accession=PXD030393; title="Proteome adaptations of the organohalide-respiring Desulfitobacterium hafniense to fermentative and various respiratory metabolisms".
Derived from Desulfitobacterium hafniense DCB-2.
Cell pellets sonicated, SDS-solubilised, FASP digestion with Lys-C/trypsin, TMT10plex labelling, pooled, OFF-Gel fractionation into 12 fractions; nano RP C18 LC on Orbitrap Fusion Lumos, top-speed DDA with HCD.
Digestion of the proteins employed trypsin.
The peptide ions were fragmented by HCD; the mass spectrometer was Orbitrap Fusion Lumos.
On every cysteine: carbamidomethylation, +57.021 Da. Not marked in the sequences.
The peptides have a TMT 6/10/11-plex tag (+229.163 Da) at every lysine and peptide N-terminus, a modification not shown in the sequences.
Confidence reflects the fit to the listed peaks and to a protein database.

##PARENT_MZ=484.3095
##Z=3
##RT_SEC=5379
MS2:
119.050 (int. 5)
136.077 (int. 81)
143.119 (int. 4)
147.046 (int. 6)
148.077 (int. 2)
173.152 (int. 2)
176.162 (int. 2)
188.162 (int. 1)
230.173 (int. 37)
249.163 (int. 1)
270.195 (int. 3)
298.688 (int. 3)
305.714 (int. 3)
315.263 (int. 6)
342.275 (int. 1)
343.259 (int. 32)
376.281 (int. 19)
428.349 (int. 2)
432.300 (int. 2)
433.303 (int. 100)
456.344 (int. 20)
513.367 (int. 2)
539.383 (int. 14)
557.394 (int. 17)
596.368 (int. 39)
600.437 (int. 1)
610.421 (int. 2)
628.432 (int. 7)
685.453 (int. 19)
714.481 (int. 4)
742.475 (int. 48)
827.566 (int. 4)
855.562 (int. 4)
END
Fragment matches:
433.303	y2
136.077	Y immonium
742.475	b6
596.368	y3
230.173	intact tag
343.259	b1
456.344	b2
685.453	b5
376.281	y1
557.394	b3
539.383	b3-H2O
628.432	b4
315.263	a1
855.562	b7
714.481	a6
827.566	a7
298.688	y3++
610.421	b4-H2O
428.349	a2
600.437	a4
What it could be: {"IITAGGIYGK": 0.99}
Molecular formula: C62[13C]8H117N13[15N]2O17
Monoisotopic mass: 1449.8961 Da
Error: +7.3 ppm
Intensity explained: 93%
Cleavages seen: 9 of 9
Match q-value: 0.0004
Protein: Preprotein translocase, YajC subunit (Dhaf_3621, B8FQV1)
Protein's organism: Desulfitobacterium hafniense
Order not fixed by the main ion series: none